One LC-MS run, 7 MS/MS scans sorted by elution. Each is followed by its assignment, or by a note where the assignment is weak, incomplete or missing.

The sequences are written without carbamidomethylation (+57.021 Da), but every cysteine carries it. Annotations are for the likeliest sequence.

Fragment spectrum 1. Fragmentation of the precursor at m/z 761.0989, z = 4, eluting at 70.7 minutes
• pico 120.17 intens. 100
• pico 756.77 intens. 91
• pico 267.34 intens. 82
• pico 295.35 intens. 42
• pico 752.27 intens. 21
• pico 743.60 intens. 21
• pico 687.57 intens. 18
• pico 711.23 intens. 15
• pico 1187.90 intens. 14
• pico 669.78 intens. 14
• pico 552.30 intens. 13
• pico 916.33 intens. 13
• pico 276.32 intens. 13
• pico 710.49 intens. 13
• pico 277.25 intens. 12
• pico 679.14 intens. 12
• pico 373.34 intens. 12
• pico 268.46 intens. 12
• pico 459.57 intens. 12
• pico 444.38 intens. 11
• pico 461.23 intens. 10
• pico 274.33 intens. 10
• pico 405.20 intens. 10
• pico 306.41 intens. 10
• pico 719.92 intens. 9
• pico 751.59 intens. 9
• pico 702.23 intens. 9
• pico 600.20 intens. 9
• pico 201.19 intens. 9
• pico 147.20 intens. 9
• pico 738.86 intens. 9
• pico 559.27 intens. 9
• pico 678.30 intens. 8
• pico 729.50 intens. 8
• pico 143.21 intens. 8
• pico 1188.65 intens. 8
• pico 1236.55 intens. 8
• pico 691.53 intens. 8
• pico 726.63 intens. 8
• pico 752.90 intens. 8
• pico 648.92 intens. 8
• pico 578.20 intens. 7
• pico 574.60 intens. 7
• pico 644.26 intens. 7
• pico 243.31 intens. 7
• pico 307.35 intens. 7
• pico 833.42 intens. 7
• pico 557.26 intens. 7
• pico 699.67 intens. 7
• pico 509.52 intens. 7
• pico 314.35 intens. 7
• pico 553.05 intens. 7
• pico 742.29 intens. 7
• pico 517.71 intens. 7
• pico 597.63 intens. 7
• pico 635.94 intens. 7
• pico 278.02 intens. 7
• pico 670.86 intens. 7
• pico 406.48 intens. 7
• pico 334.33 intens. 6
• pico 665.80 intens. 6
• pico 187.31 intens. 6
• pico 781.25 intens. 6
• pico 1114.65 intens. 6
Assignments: 147.20 is y1 +K | 276.32 is y2 +E | 405.20 is y3 +E | 459.57 is y7++ | 552.30 is y9++ +GE | 669.78 is y17+++ | 1187.90 is y20++ +FGY | 916.33 is y24+++ | 295.35 is b2 +FF | 267.34 is a2 | 756.77 is precursor-H2O++++ | 120.17 is imm F
ID: FFTGDVFGYHGYTFANLGEHEFVEEK with an M+1 precursor
ID confidence: very low
Competing matches: FFTGDVFGYHGYTFAN[Deamidated]LGEHEFVEEK - very low

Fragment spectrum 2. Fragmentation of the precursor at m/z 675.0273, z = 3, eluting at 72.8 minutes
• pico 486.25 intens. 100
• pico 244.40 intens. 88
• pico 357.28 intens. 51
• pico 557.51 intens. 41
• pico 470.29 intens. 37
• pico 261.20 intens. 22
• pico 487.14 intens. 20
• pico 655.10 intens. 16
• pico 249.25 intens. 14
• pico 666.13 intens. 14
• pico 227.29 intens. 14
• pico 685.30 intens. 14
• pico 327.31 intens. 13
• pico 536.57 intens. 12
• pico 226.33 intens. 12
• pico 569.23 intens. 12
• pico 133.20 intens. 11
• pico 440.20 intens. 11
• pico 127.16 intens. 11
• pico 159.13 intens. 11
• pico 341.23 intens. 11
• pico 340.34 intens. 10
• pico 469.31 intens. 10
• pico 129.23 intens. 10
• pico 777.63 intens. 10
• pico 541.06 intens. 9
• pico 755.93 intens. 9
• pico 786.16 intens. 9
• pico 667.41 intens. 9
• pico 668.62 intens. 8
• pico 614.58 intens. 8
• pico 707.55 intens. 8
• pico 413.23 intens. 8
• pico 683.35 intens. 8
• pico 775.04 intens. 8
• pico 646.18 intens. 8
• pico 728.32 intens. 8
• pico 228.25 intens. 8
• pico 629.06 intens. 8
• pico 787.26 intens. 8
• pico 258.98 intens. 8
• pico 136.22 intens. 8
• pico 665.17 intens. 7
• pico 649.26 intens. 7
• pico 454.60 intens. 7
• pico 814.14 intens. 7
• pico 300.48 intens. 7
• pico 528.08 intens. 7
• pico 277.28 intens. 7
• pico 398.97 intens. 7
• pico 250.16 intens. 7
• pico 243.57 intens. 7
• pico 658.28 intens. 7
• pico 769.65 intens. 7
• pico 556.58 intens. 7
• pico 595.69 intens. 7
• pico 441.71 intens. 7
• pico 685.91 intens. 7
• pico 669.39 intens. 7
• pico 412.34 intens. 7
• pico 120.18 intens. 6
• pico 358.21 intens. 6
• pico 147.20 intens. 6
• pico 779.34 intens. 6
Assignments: 147.20 is y1 +K | 261.20 is y2 +N | 486.25 is y4 +PQ | 557.51 is y5 +A | 685.30 is y6 +Q | 614.58 is y10++ | 777.63 is y13++ +VNL | 357.28 is b3 +DQL | 470.29 is b4 +I | 569.23 is b5 +V | 683.35 is b6 +N | 541.06 is b9++ +LLK[Carbamyl] | 769.65 is b13++ | 129.23 is y1-H2O | 469.31 is y4-NH3 | 667.41 is y6-H2O | 358.21 is b3 M+1 | 487.14 is y4 M+1
ID: DQLIVNLLK[Carbamyl]EEQAPQNK
ID confidence: high
Competing matches: n/a
PTMs: carbamylation on K9
Species: Mus musculus

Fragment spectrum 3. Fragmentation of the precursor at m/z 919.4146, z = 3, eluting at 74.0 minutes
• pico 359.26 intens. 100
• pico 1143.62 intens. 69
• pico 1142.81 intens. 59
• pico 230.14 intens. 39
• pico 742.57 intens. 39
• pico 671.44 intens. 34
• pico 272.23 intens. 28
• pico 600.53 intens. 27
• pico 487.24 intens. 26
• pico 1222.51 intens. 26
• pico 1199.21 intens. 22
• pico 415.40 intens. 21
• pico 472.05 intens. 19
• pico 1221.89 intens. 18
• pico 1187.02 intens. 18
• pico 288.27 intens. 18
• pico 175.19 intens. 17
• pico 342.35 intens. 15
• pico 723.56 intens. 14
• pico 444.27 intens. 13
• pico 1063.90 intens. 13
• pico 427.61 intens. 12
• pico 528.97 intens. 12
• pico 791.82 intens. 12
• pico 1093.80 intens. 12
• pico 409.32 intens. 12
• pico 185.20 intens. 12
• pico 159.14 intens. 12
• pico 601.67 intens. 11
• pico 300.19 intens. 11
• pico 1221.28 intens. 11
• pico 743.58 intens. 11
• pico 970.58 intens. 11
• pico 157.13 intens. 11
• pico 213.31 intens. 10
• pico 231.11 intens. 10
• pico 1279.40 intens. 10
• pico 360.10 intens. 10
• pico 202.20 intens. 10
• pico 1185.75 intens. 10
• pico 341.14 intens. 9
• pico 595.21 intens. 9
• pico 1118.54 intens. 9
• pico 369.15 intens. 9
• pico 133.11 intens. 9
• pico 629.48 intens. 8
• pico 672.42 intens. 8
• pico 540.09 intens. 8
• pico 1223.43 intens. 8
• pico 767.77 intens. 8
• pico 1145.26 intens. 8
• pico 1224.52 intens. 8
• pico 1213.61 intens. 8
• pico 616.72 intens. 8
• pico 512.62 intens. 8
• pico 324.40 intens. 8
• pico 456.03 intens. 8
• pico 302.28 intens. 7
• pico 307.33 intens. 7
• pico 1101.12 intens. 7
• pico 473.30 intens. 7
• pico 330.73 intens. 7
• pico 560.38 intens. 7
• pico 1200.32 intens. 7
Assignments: 175.19 is y1 +R | 272.23 is y2 +P | 456.03 is y12+++ | 1063.90 is y18++ | 1142.81 is y20++ +GT | 1199.21 is y21++ +I | 230.14 is b2 +DN | 359.26 is b3 +E | 157.13 is y1-H2O | 341.14 is b3-H2O | 202.20 is a2 | 444.27 is a4 | 159.14 is imm W | 360.10 is b3 M+1
ID: DNEIGTWSDWSVAAHATPWTEEPR with an M+1 precursor
ID confidence: very low
Competing matches: n/a

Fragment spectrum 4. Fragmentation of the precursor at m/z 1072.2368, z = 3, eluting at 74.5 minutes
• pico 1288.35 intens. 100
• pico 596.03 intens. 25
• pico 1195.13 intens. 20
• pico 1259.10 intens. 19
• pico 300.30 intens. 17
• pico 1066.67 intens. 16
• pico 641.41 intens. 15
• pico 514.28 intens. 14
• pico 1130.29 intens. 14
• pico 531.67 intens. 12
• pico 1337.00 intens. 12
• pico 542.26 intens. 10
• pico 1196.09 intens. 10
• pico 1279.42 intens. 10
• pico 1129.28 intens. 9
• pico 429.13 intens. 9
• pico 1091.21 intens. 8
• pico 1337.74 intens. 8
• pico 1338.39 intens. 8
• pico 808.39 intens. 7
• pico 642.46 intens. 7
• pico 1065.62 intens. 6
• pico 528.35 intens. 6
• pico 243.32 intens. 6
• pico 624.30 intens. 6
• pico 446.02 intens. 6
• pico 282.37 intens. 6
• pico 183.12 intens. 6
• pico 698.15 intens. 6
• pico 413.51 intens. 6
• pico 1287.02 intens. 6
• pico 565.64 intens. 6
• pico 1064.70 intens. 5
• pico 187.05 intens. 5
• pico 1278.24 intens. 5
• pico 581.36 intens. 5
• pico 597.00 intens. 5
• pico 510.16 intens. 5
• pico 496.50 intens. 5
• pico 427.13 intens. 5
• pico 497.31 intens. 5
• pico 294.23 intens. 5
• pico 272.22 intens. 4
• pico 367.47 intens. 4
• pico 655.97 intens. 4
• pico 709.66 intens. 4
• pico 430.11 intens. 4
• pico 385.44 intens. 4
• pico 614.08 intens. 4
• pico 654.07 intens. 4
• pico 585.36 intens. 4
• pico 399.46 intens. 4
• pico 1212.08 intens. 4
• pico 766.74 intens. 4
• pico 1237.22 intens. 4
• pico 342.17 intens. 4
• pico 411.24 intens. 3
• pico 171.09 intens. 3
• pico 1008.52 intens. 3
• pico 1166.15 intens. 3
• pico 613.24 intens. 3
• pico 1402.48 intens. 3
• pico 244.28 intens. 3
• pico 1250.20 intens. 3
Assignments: 385.44 is y3 +IPR | 531.67 is y9++ | 596.03 is y10++ +E | 1064.70 is y19++ | 1129.28 is y20++ +E | 1195.13 is y21++ +M | 1259.10 is y22++ +Q | 1337.00 is y24++ +VG | 171.09 is b2 +IG | 300.30 is b3 +E | 542.26 is b5 +LE | 641.41 is b6 +V | 581.36 is y5-NH3 | 808.39 is b8-H2O | 514.28 is a5 | 642.46 is b6 M+1
ID: IGELEVGQMENISPGQIIDEPIRPVNIPR with an M+1 precursor
ID confidence: moderate
Competing matches: IGELEVGQMENISPGQIIDEPIRPVN[Deamidated]IPR - very low

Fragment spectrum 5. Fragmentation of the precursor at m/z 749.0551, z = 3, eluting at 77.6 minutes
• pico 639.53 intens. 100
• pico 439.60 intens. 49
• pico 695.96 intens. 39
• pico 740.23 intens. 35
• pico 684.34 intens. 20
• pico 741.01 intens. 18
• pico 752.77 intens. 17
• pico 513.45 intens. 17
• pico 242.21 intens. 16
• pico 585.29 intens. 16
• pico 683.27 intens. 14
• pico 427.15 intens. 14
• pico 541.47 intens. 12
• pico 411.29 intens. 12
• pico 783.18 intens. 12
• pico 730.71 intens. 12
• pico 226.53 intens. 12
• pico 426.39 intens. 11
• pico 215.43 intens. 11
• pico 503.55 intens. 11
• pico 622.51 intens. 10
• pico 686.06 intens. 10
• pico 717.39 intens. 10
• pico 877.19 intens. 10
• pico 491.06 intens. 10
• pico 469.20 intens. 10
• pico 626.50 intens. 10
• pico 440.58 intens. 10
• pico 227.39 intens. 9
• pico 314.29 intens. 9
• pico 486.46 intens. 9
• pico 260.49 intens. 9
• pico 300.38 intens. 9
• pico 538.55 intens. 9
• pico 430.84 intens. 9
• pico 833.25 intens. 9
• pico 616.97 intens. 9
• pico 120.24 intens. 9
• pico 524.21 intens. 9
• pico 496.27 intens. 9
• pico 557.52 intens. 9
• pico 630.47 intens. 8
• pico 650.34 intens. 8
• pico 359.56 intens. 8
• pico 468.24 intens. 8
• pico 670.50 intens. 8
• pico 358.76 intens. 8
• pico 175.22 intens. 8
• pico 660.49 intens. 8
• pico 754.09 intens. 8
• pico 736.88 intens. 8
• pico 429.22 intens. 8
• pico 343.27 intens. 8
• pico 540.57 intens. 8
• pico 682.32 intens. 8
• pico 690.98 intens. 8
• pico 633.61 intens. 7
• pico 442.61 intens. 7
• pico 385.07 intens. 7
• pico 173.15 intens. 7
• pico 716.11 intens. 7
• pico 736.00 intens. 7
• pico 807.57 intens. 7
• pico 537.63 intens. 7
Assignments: 683.27 is y6 | 439.60 is y8++ +PP | 717.39 is y13++ | 429.22 is b3 +EIW | 585.29 is b5 +GV | 684.34 is b12++ | 468.24 is b4-H2O
ID: EIWGVEPSDLQIPPPNLPKD with an M+1 precursor
ID confidence: low
Competing matches: EIWGVEPSDLQIPPPN[Deamidated]LPKD - very low

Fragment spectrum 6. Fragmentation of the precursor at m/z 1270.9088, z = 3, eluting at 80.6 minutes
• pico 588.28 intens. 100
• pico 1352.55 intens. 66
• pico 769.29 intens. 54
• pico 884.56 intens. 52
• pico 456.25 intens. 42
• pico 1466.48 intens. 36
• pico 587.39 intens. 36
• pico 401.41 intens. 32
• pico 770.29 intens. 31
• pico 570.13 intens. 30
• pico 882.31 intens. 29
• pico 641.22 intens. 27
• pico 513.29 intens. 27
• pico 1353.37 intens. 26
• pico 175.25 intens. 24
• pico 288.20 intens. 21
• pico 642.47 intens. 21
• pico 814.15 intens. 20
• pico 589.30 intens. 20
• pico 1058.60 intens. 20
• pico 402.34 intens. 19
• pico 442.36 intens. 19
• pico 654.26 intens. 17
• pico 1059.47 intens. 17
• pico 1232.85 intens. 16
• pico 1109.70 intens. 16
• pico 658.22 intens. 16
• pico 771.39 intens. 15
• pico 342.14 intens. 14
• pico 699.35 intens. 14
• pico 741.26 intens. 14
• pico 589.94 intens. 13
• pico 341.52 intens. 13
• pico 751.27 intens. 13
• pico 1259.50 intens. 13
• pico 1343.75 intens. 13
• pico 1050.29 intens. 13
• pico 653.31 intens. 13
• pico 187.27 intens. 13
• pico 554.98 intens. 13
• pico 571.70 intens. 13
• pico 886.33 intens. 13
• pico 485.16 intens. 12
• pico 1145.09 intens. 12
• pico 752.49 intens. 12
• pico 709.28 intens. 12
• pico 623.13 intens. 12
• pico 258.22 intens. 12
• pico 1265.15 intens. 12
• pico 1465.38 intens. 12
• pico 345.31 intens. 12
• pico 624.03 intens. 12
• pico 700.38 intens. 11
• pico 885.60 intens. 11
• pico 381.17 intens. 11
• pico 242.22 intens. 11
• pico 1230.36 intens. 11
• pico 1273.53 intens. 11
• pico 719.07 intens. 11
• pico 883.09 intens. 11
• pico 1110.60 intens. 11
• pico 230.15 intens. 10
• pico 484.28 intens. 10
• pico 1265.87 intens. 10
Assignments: 175.25 is y1 +R | 288.20 is y2 +L | 401.41 is y3 +L | 587.39 is y4 +W | 884.56 is y7 +PSL | 1058.60 is y20++ | 1352.55 is y26++ | 1465.38 is y28++ +PE | 456.25 is b4 | 513.29 is b5 +G | 570.13 is b6 +G | 641.22 is b7 +A | 769.29 is b8 +Q | 882.31 is b9 +I | 751.27 is b8-H2O | 1265.15 is precursor-H2O+++ | 770.29 is b8 M+1 | 885.60 is y7 M+1
ID: DPDQGGAQIPEPCGTGDPGSAEASGTQ[Deamidated]DTEPSLWLLR
ID confidence: low
Competing matches: DPDQGGAQIPEPCGTGDPGSAEASGTQDTEPSLWLLR with an M+1 precursor - very low

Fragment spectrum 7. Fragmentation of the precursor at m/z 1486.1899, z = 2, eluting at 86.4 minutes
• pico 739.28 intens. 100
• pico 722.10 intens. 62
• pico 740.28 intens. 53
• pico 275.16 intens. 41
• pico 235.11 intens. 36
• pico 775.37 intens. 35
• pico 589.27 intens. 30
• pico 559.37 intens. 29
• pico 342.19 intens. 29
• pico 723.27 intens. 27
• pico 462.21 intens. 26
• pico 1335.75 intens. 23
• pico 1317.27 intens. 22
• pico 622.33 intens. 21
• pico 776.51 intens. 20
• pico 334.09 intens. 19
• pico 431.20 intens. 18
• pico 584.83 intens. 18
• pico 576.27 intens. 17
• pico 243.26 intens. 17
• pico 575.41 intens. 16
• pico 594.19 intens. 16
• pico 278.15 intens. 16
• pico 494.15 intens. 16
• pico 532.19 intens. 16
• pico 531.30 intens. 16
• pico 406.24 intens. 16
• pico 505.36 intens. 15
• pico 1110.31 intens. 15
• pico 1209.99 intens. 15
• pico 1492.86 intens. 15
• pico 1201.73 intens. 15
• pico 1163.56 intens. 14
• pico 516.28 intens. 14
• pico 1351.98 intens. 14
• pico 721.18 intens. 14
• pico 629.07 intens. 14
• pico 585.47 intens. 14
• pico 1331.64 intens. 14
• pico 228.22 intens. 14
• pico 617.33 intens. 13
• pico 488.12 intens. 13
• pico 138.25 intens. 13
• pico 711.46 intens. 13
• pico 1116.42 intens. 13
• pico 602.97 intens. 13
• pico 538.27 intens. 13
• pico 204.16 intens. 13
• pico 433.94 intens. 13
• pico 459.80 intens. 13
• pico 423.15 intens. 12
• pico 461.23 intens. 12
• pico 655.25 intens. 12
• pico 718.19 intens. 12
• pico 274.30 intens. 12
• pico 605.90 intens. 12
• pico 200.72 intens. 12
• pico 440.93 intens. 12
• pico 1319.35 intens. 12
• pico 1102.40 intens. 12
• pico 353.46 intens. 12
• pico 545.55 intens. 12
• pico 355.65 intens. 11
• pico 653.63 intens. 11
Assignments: 275.16 is y2 +QK | 461.23 is y3 +W | 532.19 is y4 +A | 589.27 is y5 +G | 775.37 is y6 +W | 1319.35 is y22++ | 235.11 is b2 +SF | 334.09 is b3 +V | 462.21 is b4 +Q | 576.27 is b5 +N | 739.28 is b6 +Y | 1116.42 is y9-NH3 or y19++ | 740.28 is b6 M+1 | 776.51 is y6 M+1
ID: SFVQNYPVVSIEDPFDQDDWGAWQK with an M+1 precursor
ID confidence: high
Competing matches: n/a
PTMs: none
Species: Mus musculus

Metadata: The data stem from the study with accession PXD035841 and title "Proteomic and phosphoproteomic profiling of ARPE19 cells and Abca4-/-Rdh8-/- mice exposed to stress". The study's record names Homo sapiens and Mus musculus. Recorded for this sample: genotype: Abca4-/-Rdh8-/- double knockout; material: retina. Protein cleavage by trypsin. Instrument: Orbitrap Fusion Lumos (fragmentation by HCD). MS2 resolution: low (0.5 m/z tolerance).